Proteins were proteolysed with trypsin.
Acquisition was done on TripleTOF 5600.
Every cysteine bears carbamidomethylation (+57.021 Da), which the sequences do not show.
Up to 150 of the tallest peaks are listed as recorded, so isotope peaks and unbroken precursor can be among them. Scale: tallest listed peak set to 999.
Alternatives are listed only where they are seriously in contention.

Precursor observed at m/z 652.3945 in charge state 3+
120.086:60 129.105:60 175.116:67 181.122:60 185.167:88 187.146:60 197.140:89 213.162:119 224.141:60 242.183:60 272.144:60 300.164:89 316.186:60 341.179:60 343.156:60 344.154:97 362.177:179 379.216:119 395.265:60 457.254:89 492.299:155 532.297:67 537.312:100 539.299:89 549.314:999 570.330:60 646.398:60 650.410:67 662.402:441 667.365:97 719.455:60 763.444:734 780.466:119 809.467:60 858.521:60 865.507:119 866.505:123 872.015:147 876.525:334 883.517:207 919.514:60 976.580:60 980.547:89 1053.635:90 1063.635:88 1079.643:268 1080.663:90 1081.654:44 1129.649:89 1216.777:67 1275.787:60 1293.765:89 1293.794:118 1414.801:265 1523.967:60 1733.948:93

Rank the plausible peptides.
LVSLKPTSGPVLTIGLFGR
ID confidence: 99%
Other contenders: -

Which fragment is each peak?
175.116 y1
185.167 a2
213.162 b2
341.179 internal SGPV
362.177 y3-NH3
379.216 y3
395.265 b4-H2O
492.299 y4
532.297 y5-NH3
549.314 y5
646.398 precursor-H2O³⁺
662.402 y6
763.444 y7
780.466 b16-NH3²⁺
809.467 b8-NH3
858.521 y8-H2O
865.507 b9-H2O
866.505 b9-NH3
872.015 y17²⁺
876.525 y8
883.517 b9
1079.643 b11
1129.649 y11
1275.787 b13-H2O
1293.765 b13
1414.801 y14

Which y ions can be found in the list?
y1, y3, y4, y5, y6, y7, y8, y11, y14 and y17.

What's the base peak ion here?
What appears at m/z 549.314 is y5, namely the last 5 residues (GLFGR), charge 1+.

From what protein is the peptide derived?
Pantetheinase (Vnn1, Q9Z0K8), residues 461 to 479.

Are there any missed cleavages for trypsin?
No missed sites.